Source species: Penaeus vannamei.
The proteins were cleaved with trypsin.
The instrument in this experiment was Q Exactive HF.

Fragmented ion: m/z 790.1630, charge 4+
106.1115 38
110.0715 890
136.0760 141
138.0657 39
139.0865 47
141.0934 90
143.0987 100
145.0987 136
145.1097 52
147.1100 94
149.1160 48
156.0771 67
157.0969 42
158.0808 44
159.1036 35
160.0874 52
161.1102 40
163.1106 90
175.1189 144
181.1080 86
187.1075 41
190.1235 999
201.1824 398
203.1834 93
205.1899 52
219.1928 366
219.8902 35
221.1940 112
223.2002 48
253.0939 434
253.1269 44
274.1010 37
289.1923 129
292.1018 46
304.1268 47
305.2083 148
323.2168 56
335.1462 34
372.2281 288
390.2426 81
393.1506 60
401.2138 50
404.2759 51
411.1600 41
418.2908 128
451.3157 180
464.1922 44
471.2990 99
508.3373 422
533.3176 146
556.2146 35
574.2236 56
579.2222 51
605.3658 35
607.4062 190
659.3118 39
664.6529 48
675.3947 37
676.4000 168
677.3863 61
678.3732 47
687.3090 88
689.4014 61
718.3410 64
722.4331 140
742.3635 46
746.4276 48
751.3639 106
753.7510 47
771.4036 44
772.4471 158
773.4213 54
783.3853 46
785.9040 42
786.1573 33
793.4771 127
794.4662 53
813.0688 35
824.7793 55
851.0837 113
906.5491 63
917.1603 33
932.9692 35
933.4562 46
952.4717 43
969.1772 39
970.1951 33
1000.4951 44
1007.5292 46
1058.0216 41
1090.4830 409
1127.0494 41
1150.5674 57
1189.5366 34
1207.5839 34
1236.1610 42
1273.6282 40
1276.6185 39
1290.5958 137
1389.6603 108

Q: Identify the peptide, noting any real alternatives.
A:
#1 HDGTYLPDEEK[+304.2054]RDEYVLADVGK[+304.2054] - 99%

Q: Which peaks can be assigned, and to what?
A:
451.3157  y1 +K[+304.2054]
508.3373  y2 +G
607.4062  y3 +V
722.4331  y4 +D
793.4771  y5 +A
906.5491  y6 +L
753.7510  y14^3
1236.1610  y16^2 +PD
969.1772  y20^3
1007.5292  y21^3 +D
253.0939  b2 +HD
411.1600  b4 +GT
574.2236  b5 +Y
687.3090  b6 +L
718.3410  b15^3
751.3639  b16^3 +V
851.0837  b19^3 +LAD
292.1018  b3-18
393.1506  b4-18
556.2146  b5-18
659.3118  a6
785.9040  prec-17^4
274.1010  internal-DGT
110.0715  immonium H
136.0760  immonium Y
786.1573  prec-17^4+i